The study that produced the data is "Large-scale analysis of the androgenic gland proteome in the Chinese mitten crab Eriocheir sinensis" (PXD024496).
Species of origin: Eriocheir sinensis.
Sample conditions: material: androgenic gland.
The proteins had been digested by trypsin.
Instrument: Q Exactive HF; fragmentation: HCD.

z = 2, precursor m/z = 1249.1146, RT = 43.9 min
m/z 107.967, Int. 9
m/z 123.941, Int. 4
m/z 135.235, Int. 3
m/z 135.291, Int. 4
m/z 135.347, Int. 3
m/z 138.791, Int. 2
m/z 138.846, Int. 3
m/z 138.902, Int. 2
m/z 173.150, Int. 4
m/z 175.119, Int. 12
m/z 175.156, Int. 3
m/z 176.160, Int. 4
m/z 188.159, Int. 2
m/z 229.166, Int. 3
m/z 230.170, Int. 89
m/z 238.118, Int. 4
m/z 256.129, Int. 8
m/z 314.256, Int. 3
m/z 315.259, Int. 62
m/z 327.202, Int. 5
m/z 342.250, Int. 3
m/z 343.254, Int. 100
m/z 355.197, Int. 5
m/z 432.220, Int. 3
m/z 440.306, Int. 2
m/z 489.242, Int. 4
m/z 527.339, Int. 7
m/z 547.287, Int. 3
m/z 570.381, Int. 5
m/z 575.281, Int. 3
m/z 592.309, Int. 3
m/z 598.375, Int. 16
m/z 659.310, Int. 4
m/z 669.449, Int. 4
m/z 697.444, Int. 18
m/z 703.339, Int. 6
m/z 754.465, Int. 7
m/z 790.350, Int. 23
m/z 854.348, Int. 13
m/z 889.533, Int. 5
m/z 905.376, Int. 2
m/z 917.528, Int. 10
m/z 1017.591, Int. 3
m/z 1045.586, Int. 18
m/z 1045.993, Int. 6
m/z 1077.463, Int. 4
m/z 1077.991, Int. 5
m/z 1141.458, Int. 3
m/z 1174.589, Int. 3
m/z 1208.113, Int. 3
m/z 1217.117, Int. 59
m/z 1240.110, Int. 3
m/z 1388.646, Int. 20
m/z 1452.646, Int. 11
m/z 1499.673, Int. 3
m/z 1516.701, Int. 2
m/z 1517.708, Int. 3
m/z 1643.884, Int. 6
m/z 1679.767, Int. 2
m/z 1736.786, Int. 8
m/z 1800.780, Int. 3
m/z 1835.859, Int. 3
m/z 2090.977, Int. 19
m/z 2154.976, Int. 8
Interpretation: [+229.1629]-IPSAVGYQPTLATDMGSM[+15.9949]QER
Chance of being right: 0.60
Competing matches: [+229.1629]-IPSAVGYQPTLATDM[+15.9949]GSMQER (prob. 0.35)
From protein: ATP synthase subunit beta (ATPase, A0AAF0Z413) | Precursor neutral mass: 2496.215 Da
Peak annotations, assuming the first: b1 343.254; cleaved tag 230.170; a1 315.259; precursor-CH4SO++ 1217.117; y7-CH4SO 790.350; y13-CH4SO 1388.646; y20-CH4SO 2090.977; b5 697.444; b8 1045.586; b4 598.375; y7 854.348; y1 175.119; y13 1452.646; b7 917.528; y16-CH4SO 1736.786; int PSA 256.129; y20 2154.976; b6 754.465; b3 527.339; y20-CH4SO++ 1045.993; b14 1643.884; a4 570.381; int PSAV 355.197; a7 889.533; y20++ 1077.991; y10-CH4SO 1077.463; a5 669.449; int PSA-H2O 238.118; y6-CH4SO 659.310; int PSAVGY 575.281; y16 1800.780; y14-CH4SO isotope 1517.708; y10 1141.458; precursor-H2O++ 1240.110; y17-CH4SO 1835.859; a8 1017.591; y3 432.220; y14-CH4SO 1516.701; y15-CH4SO 1679.767; y8-CH4SO 905.376; b2 440.306